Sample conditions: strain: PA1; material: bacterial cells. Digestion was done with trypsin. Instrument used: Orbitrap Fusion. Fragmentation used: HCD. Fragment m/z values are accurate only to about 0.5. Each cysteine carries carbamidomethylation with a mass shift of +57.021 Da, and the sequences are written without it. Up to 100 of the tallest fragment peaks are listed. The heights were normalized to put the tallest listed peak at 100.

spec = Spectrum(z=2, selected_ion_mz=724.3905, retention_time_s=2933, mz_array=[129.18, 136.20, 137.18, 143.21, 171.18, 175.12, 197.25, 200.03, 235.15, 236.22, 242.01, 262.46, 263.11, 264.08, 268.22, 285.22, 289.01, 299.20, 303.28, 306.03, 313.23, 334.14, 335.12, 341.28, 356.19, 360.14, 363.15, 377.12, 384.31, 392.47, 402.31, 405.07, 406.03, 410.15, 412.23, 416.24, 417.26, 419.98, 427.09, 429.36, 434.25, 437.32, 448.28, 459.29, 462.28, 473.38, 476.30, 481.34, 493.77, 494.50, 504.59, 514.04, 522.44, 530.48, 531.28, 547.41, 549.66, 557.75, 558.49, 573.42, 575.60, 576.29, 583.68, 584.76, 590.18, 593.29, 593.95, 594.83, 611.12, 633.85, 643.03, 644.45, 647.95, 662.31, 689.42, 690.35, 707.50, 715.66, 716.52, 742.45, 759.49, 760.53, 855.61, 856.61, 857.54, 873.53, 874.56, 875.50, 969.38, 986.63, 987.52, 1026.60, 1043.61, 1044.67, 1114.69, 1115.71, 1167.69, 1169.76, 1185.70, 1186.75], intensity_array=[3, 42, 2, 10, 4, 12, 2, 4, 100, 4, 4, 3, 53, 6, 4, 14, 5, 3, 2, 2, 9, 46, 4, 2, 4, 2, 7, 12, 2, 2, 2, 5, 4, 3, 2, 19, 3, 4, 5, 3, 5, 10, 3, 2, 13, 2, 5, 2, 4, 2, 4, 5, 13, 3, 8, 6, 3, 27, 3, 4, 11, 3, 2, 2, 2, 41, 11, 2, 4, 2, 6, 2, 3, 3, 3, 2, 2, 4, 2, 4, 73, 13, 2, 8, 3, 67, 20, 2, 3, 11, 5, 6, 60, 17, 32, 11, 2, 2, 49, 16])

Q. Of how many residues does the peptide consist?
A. A total of 13 residues.

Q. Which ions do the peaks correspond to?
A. 175.12 (y1); 303.28 (y2); 416.24 (y3); 531.28 (y4); 662.31 (y5); 759.49 (y6); 873.53 (y7); 437.32 (y7(2+)); 986.63 (y8); 1043.61 (y9); 522.44 (y9(2+)); 1114.69 (y10); 557.75 (y10(2+)); 1185.70 (y11); 593.29 (y11(2+)); 263.11 (b2); 334.14 (b3); 462.28 (b5); 689.42 (b7); 285.22 (y2-H2O); 644.45 (y5-H2O); 742.45 (y6-NH3); 1026.60 (y9-NH3); 1167.69 (y11-H2O); 235.15 (a2); 377.12 (a4); 434.25 (a5); 547.41 (a6); 417.26 (y3 M+1); 760.53 (y6 M+1); 874.56 (y7 M+1); 987.52 (y8 M+1); 1044.67 (y9 M+1); 1115.71 (y10 M+1); 1186.75 (y11 M+1)

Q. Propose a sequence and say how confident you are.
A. {"YVAAGINPMDLKR": "99%"}

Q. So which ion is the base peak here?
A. m/z 235.15, ion a2, the first 2 residues (YV), charge 1+, minus CO.

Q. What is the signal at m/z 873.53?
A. The signal at m/z 873.53 is annotated y7: the last 7 residues (NPMDLKR), charge 1+.